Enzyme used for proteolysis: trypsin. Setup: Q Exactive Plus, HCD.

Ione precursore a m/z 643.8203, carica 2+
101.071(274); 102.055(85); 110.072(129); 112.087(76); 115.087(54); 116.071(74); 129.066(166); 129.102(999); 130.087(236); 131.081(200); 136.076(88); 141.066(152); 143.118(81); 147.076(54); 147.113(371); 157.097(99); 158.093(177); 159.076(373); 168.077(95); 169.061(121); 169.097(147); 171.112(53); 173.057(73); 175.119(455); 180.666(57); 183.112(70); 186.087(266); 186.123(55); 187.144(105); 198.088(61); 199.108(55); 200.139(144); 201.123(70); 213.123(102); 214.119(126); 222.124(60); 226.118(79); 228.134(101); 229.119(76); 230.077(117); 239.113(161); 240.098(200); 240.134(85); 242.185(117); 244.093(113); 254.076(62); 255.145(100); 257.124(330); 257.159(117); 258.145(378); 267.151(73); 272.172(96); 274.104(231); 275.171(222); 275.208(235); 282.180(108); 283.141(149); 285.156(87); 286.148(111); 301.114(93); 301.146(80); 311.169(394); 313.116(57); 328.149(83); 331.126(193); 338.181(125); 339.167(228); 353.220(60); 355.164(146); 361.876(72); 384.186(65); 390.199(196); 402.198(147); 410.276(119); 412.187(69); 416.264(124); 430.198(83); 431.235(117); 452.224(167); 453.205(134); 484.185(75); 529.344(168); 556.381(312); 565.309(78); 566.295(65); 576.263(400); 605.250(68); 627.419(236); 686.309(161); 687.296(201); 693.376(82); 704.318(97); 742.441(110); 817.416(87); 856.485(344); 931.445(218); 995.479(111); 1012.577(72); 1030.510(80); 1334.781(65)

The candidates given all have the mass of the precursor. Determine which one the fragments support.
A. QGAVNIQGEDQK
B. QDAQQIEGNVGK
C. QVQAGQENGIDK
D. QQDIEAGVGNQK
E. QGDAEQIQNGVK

Candidate A.

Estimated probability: 99%
Fragment matches: a1 101.071 | Imm-E 102.055 | y1-H2O 129.102 | y1-NH3 130.087 | y1 147.113 | a2 158.093 | b2-H2O 168.077 | b2-NH3 169.061 | b2 186.087 | int(GAV) 228.134 | b3-H2O 239.113 | b3-NH3 240.098 | b3 257.124 | y2-H2O 257.159 | y2-NH3 258.145 | y2 275.171 | int(AVN) 285.156 | b4-H2O 338.181 | b4-NH3 339.167 | y3 390.199 | b5-H2O 452.224 | b5-NH3 453.205 | b6-H2O 565.309 | b6-NH3 566.295 | y5 576.263 | y6-H2O 686.309 | y6-NH3 687.296 | b7-H2O 693.376 | y6 704.318 | y7 817.416 | y8 931.445 | y9 1030.510